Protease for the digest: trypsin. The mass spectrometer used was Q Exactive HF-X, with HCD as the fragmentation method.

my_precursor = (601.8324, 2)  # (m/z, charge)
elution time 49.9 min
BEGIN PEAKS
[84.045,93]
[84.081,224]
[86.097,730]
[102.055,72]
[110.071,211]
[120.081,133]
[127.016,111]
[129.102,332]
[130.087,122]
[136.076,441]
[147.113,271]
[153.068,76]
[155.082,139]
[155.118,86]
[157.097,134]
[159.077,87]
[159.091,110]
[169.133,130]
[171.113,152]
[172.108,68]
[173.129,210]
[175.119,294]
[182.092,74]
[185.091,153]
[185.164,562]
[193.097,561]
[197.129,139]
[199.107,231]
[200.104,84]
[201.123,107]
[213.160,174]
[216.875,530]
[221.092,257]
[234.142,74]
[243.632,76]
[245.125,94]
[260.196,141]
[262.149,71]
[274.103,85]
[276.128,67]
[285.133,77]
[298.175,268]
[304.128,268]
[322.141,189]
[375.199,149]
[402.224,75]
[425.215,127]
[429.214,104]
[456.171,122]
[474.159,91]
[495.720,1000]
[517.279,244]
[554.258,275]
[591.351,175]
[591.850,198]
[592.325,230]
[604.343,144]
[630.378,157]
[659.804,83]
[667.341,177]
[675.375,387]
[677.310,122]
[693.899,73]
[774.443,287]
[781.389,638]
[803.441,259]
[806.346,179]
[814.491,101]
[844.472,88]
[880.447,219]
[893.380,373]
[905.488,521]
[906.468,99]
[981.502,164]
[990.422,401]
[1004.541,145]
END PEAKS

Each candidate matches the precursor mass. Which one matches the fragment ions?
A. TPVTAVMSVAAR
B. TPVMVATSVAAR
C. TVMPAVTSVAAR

Which one? B, TPVMVATSVAAR. b and y ions that find a matching peak: 5 for A, 9 for B and 5 for C.

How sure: confident
Marked peaks:
m/z 171.113: a2
m/z 175.119: y1
m/z 199.107: b2
m/z 298.175: b3
m/z 429.214: b4
m/z 604.343: y6
m/z 675.375: y7
m/z 774.443: y8
m/z 905.488: y9
m/z 1004.541: y10